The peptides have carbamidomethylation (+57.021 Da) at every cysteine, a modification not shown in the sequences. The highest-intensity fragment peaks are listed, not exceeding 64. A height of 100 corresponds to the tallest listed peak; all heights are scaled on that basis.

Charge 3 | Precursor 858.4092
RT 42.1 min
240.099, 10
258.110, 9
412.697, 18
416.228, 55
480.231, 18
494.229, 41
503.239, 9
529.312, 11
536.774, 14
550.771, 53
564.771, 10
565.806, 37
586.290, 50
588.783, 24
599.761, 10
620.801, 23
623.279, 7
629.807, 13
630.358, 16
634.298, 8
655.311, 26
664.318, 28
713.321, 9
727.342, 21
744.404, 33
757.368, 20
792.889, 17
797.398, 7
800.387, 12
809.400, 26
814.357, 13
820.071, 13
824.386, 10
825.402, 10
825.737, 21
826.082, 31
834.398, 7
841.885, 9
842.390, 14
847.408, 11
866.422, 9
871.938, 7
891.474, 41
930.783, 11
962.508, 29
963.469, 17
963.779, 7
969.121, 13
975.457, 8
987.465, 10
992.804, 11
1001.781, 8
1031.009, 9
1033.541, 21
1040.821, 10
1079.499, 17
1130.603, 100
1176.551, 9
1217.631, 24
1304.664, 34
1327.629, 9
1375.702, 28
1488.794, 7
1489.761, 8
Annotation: 416.228 is y4; 529.312 is y5 +L; 630.358 is y6 +T; 744.404 is y7 +N; 891.474 is y8 +F; 962.508 is y9 +A; 1033.541 is y10 +A; 1130.603 is y11 +P; 565.806 is y11++; 1217.631 is y12 +S; 1304.664 is y13 +S; 1375.702 is y14 +A; 1488.794 is y15 +L; 599.761 is b10++; 841.885 is b16++; 1079.499 is b20++; 503.239 is b5-H3PO4; 824.386 is b8-H3PO4; 412.697 is b8-H3PO4++; 494.229 is b9-H3PO4++; 550.771 is b10-H3PO4++; 586.290 is b11-H3PO4++; 629.807 is b12-H3PO4++; 757.368 is b15-H3PO4++; 792.889 is b16-H3PO4++; 866.422 is b17-H3PO4++; 825.737 is precursor-H3PO4+++; 842.390 is b16++ iso1
Ranked matches:
#1 AS[Phospho]PQHSPHYLASSPAAFNTLPSGR [55%]
#2 ASPQHS[Phospho]PHYLASSPAAFNTLPSGR [45%]
Too few site-determining ions to place the modification firmly.
Measured neutral mass: 2572.206 Da

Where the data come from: The origin of the sample is Mus musculus. Experimental condition: strain: C57; material: sensorimotor cortex homogenate; treatment: alpha-synuclein preformed fibrils; time: 3 months post-injection; extract: phosphopeptide enrichment (PolyMAC). For digestion, trypsin was used. Run on Orbitrap Fusion Lumos, fragmented with HCD.